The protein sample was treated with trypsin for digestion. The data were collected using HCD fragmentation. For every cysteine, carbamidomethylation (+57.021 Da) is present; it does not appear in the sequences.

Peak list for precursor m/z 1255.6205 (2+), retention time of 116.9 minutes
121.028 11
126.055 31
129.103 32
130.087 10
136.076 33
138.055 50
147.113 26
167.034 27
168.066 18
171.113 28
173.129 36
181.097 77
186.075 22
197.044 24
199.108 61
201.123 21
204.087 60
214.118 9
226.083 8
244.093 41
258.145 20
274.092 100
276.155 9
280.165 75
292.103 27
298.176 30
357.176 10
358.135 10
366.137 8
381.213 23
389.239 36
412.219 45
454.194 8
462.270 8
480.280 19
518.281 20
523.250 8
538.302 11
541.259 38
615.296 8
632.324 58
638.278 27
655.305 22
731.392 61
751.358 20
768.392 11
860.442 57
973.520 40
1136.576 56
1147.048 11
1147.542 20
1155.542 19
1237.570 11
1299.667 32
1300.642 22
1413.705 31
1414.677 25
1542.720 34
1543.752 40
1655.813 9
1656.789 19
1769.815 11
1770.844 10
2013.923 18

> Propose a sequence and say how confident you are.
SIPTVNENLENYYLEVNELEK
Confidence: 99%

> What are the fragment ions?
147.113: y1 | 276.155: y2 | 389.239: y3 | 518.281: y4 | 632.324: y5 | 731.392: y6 | 860.442: y7 | 973.520: y8 | 1136.576: y9 | 1542.720: y12 | 1655.813: y13 | 201.123: b2 | 298.176: b3 | 129.103: y1-18 | 130.087: y1-17 | 258.145: y2-18 | 615.296: y5-17 | 1147.048: y19-17(2+) | 280.165: b3-18 | 381.213: b4-18 | 480.280: b5-18 | 173.129: a2 | 171.113: internal-PT-28 | 181.097: internal-PT-18 | 199.108: internal-PT | 214.118: internal-VN | 226.083: internal-NE-18 | 244.093: internal-NE | 357.176: internal-ENL | 358.135: internal-NEN | 412.219: internal-PTVN | 541.259: internal-PTVNE | 655.305: internal-PTVNEN | 136.076: Imm-Y | 1147.542: y19-17(2+) M+1

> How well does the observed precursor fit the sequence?
Error in ppm: +1.6 (calculated m/z 1255.6185).

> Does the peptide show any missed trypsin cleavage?
None were missed.